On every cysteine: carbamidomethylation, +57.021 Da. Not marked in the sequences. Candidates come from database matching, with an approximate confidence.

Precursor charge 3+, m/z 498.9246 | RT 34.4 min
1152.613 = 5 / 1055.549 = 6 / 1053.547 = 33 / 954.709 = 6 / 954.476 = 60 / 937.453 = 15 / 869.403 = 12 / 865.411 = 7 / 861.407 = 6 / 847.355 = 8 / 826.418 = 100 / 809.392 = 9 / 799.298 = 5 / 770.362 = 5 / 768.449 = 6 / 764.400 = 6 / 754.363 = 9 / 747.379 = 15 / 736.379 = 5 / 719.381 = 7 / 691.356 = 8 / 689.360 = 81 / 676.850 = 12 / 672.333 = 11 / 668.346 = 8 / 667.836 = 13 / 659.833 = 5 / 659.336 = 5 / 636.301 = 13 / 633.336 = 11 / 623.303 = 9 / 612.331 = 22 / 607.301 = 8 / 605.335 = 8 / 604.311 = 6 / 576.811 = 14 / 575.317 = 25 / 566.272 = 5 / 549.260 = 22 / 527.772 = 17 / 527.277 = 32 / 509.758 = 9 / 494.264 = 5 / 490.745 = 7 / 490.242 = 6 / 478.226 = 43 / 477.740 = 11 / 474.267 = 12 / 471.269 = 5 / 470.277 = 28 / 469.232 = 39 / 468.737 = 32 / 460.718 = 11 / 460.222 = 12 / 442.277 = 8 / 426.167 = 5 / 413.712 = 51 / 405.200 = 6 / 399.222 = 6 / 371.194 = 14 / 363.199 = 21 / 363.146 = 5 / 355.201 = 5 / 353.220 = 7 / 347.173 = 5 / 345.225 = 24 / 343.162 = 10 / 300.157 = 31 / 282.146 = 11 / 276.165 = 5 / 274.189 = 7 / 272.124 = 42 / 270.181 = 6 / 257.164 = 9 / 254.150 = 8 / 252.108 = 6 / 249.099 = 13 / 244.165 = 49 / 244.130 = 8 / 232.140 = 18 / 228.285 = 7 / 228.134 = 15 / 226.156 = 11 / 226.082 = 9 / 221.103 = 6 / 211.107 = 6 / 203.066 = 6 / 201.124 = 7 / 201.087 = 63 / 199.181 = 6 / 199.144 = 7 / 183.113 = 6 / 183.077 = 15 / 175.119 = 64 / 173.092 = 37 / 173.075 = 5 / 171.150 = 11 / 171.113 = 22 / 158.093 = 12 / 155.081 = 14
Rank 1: AAEAVVQHNTEAVR (confidence 90%)
Mods: none | Mass error: -4.5 ppm | Residues whose order the peaks leave open: none
What each peak is:
158.093,y1-NH3
171.113,internal AV
171.150,internal VV-CO
173.092,internal AE-CO
175.119,y1
183.077,internal AE-H2O
199.144,internal VV
201.087,internal AE
228.134,internal VQ
244.130,a3
252.108,internal HN
257.164,y2-NH3
270.181,internal AVV
272.124,b3
274.189,y2
282.146,internal EAV-H2O
300.157,internal EAV
343.162,b4
345.225,y3
371.194,internal AEAV
399.222,internal EAVV
405.200,y7-NH3++
413.712,y7++
468.737,y8-H2O++
469.232,y8-NH3++
474.267,y4
477.740,y8++
527.277,y9++
575.317,y5
576.811,y10++
612.331,y11++
672.333,y6-NH3
676.850,y12++
689.360,y6
809.392,y7-NH3
826.418,y7
937.453,y8-NH3
954.476,y8
1053.547,y9
1152.613,y10

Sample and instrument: This sample is of Bombyx mori origin. Recorded for this sample: material: whole animal; time: egg, freshly laid (white); stage: egg. The protease here was trypsin. The peptide ions were fragmented by HCD; the mass spectrometer was Orbitrap Exploris 480.